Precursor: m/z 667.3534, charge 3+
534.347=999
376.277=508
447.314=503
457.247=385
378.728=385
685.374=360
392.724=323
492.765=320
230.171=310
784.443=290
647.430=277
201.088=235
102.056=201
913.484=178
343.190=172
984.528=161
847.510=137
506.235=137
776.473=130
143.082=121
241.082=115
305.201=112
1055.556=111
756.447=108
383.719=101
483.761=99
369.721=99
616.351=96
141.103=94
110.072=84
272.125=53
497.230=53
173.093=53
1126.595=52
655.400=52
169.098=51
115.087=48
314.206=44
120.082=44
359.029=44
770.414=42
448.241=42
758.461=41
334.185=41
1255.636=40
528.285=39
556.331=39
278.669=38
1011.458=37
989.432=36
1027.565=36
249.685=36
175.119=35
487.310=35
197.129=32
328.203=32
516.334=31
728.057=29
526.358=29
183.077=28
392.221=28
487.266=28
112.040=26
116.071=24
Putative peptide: (ac)-SEK(tmt)S(ph)VEAAAELSAK(tmt), 0.65; alternatively (ac)-S(ph)EK(tmt)SVEAAAELSAK(tmt), 0.30
The site of the modification is ambiguous.
Source protein: Parathymosin (Ptms, Q9D0J8) | Residues: 2-15 | Species: Mus musculus | Observed mass: 1999.038 Da
Ion assignments (best match): y1 at 376.277, y2 at 447.314, y3 at 534.347, y4 at 647.430, y5 at 776.473, y6 at 847.510, b3 at 616.351, b6 at 1011.458, b6²⁺ at 506.235, y3-H2O at 516.334, y5-H2O at 758.461, b2-H2O at 241.082, b4-H3PO4 at 685.374, b4-H3PO4²⁺ at 343.190, b5-H3PO4 at 784.443, b5-H3PO4²⁺ at 392.724, b6-H3PO4 at 913.484, b6-H3PO4²⁺ at 457.247, b6-H2O²⁺ at 497.230, b7-H3PO4 at 984.528, b7-H3PO4²⁺ at 492.765, b8-H3PO4 at 1055.556, b8-H3PO4²⁺ at 528.285, b9-H3PO4 at 1126.595, b10-H3PO4 at 1255.636, a1 at 102.056, internal AA-CO at 115.087, internal AA at 143.082, internal EA-CO at 173.093, internal EA-H2O at 183.077, internal EA at 201.088, internal EAA at 272.125, internal EK(tmt) at 487.310, whole tag at 230.171

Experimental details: Species sampled: Mus musculus. Sample conditions: method: TMT labelled, phosphopeptide enrichment, LC-MS/MS. The protein sample was treated with trypsin for digestion. Fragmentation was carried out by HCD.